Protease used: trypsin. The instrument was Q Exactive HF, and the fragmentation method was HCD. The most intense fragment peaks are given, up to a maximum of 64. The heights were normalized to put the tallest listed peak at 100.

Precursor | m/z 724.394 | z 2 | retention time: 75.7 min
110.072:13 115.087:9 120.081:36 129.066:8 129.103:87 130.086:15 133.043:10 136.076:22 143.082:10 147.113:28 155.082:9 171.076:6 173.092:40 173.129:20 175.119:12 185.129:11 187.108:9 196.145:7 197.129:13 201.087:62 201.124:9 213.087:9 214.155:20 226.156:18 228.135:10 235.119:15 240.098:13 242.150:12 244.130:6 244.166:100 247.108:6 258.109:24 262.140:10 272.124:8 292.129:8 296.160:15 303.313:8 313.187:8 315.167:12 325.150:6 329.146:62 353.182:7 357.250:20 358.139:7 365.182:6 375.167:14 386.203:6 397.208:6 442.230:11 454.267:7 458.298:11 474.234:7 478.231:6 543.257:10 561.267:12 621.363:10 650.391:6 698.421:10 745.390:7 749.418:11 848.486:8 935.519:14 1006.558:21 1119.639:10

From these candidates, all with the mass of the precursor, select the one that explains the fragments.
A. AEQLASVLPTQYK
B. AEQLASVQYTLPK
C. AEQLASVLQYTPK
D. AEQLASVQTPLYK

The answer is B. Match counts for b and y ions: 9 for A, 13 for B, 10 for C and 10 for D.

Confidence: 99%
Fragment matches:
- 147.113: y1
- 244.166: y2
- 357.250: y3
- 458.298: y4
- 621.363: y5
- 749.418: y6
- 848.486: y7
- 935.519: y8
- 1006.558: y9
- 1119.639: y10
- 201.087: b2
- 329.146: b3
- 442.230: b4
- 129.103: y1-H2O
- 130.086: y1-NH3
- 226.156: y2-H2O
- 173.092: a2
- 185.129: int(LA)
- 187.108: int(SV)
- 214.155: int(QL-CO)
- 228.135: int(VQ)
- 240.098: int(EQ-H2O)
- 242.150: int(QL)
- 258.109: int(EQ)
- 292.129: int(QY)
- 313.187: int(QLA)
- 315.167: int(SVQ)
- 386.203: int(ASVQ)
- 478.231: int(SVQY)
- 136.076: Imm-Y